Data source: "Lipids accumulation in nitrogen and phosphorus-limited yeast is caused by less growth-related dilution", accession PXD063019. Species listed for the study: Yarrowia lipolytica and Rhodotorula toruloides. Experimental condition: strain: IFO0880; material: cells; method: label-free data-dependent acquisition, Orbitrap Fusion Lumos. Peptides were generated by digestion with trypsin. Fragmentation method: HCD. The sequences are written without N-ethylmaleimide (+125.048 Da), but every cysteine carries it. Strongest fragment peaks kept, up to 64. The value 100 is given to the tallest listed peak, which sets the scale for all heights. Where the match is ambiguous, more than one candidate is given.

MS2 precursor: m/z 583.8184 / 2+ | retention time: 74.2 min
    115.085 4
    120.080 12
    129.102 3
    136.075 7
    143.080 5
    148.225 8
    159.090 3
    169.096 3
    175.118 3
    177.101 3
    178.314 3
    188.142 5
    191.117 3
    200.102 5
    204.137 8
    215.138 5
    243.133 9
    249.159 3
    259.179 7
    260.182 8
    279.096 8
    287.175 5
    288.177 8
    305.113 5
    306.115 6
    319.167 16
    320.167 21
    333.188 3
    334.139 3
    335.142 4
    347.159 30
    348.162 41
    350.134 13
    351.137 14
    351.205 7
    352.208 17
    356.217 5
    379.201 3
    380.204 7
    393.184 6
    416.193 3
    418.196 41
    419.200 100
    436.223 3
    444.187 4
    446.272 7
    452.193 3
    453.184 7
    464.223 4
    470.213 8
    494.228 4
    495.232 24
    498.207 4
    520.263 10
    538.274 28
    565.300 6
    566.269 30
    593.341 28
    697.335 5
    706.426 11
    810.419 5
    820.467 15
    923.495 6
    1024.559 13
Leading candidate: AAGFNIFLASR
Chance of being right: 99%
Molecular formula: C54H83N15O14
Monoisotopic mass: 1165.6244 Da
Precursor neutral mass: 1165.622 Da
Order not shown by the fragments: A9-S10
Matched peaks: {"115.09": "a2", "120.08": "imm. F", "143.08": "b2", "175.12": "y1", "200.10": "b3", "333.19": "y3", "444.19": "b5-NH3", "446.27": "y4", "593.34": "y5", "706.43": "y6", "820.47": "y7", "1024.56": "y9"}